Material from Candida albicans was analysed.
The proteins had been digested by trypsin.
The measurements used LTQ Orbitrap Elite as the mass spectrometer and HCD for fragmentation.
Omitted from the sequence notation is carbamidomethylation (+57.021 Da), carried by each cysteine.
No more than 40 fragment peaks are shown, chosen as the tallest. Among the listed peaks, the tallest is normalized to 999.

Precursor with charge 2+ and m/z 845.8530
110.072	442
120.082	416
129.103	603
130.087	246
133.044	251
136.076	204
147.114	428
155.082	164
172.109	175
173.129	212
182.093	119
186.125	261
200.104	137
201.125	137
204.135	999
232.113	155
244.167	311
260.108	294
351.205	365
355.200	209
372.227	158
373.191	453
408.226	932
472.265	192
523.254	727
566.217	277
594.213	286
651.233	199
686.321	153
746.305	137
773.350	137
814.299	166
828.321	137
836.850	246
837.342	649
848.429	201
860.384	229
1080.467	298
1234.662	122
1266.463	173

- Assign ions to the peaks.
  147.114 y1
204.135 y2
351.205 y3
408.226 y4
523.254 y5
686.321 y6
773.350 y7
860.384 y8
1080.467 y10
746.305 y14^2
200.104 b2
129.103 y1-H2O
130.087 y1-NH3
186.125 y2-H2O
182.093 b2-H2O
594.213 b6-NH3
651.233 b7-NH3
814.299 b8-NH3
1266.463 b12-NH3
172.109 a2
836.850 parent-H2O^2
837.342 parent-NH3^2
110.072 immonium H
120.082 immonium F
133.044 immonium C(cam)
136.076 immonium Y

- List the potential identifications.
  {"QACGGHGYSSYN(+0.98)GFGK": 0.99}

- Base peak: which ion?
  What appears at m/z 204.135 is y2, namely the last 2 residues (GK), charge 1+.

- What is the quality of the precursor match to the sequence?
  Taking 845.8494 as the calculated m/z, the error equals +4.3 ppm.